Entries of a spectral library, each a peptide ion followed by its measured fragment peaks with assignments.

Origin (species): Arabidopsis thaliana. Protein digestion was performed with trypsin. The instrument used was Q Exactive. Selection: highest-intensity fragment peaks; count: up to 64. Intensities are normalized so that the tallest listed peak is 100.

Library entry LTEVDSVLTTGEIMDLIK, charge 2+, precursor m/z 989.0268
147.113  6.8 (y(1))
175.119  10.3
183.113  4.4
185.139  4.8
187.095  4.0
187.144  20.7 (a(2))
197.128  13.9 (b(2)-H2O)
201.123  10.6 (internal EV-CO)
215.139  29.5 (b(2))
229.117  4.4 (internal EV)
231.098  5.9 (internal TE)
263.138  10.3
284.148  10.0
290.145  5.7
296.197  5.9
326.169  19.9 (b(3)-H2O)
328.223  7.7
330.165  5.2 (internal TEV)
344.181  12.3 (b(3))
373.282  4.1 (y(3))
379.235  5.8
385.208  4.4
397.244  22.4
415.257  11.4
445.192  4.4 (internal TEVD)
488.306  6.7 (y(4))
510.327  7.2
517.270  4.7
558.271  6.2 (b(5))
567.311  8.1
609.286  5.8
613.278  5.7
619.348  10.2 (y(5))
627.294  6.8 (b(6)-H2O)
645.324  17.8
647.352  5.3
716.382  4.0
726.366  10.2 (b(7)-H2O)
732.437  5.9 (y(6))
744.388  13.7
857.479  8.8
861.414  5.6
918.495  22.3 (y(8))
928.518  9.5
1000.550  7.8
1019.539  24.4 (y(9))
1086.555  4.8
1120.589  49.9 (y(10))
1162.595  6.4
1201.638  5.7
1215.646  5.0
1233.672  73.9 (y(11))
1259.667  44.3
1260.671  100.0
1332.744  15.5 (y(12))
1360.712  26.6
1394.673  4.8
1412.724  9.8
1419.775  18.6 (y(13))
1447.749  18.1
1448.750  59.8
1474.727  4.3
1534.799  30.2 (y(14))
1648.874  12.4
Confidence: very strong, 99%

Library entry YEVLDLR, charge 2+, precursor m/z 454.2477
147.045  2.6
147.113  3.9
149.970  1.3
158.092  3.7 (y(1)-NH3)
159.091  1.9
175.119  18.8 (y(1))
183.107  1.9
185.165  3.3 (internal VL-CO)
187.143  3.0
201.124  5.0 (internal EV-CO)
202.086  10.4
209.488  1.9
213.158  1.9 (internal VL)
220.097  2.5
229.119  3.1 (internal EV)
244.166  2.5
247.107  2.6
265.118  65.0 (a(2))
271.176  6.2 (y(2)-NH3)
288.203  100.0 (y(2))
293.113  39.8 (b(2))
336.126  2.5
346.727  4.0
347.227  5.2
386.207  2.7 (y(3)-NH3)
392.180  2.9 (b(3))
403.230  13.0 (y(3))
516.314  32.2 (y(4))
536.314  3.5
581.344  2.9
595.397  3.8
615.381  91.4 (y(5))
627.332  3.1
726.416  11.5 (y(6)-H2O)
744.427  38.9 (y(6))
753.847  3.7
794.384  3.7
Confidence: very strong, 99%